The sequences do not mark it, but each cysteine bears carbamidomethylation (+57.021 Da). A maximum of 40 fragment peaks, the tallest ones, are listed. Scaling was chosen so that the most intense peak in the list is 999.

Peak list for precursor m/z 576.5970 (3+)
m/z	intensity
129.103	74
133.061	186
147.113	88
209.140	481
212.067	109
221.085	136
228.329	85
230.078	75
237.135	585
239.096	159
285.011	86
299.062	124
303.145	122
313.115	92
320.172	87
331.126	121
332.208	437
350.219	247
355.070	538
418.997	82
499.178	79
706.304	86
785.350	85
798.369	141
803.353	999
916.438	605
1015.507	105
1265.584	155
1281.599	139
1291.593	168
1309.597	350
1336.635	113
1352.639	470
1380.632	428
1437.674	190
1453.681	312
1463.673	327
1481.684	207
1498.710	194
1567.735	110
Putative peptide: YRPSECRGTTTATNGG, probability 90%
Elemental formula: C68H110N24O27S
Precursor error: -0.1 ppm
Explained intensity: 34%
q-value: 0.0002
From protein: PilA1 (pilA1, B6SE73)
Protein positions: 141-156
Precursor neutral mass: 1726.769 Da
Interpreted peaks: y2 = 133.061, y3-17 = 230.078, b2-17 = 303.145, b2 = 320.172, y4-17 = 331.126, b14^2 = 798.369, a11 = 1281.599, b11-18 = 1291.593, b11 = 1309.597, a12 = 1352.639, b12 = 1380.632, a13 = 1453.681, b13-18 = 1463.673, b13 = 1481.684

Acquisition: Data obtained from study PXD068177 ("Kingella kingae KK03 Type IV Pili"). The sample comes from Kingella kingae PYKK081. Recorded for this sample: strain: KK03; genotype: wild type; material: purified type IV pili; medium: chocolate agar. The peptides come from proteins digested with trypsin. The measurements were made on Orbitrap Exploris 480.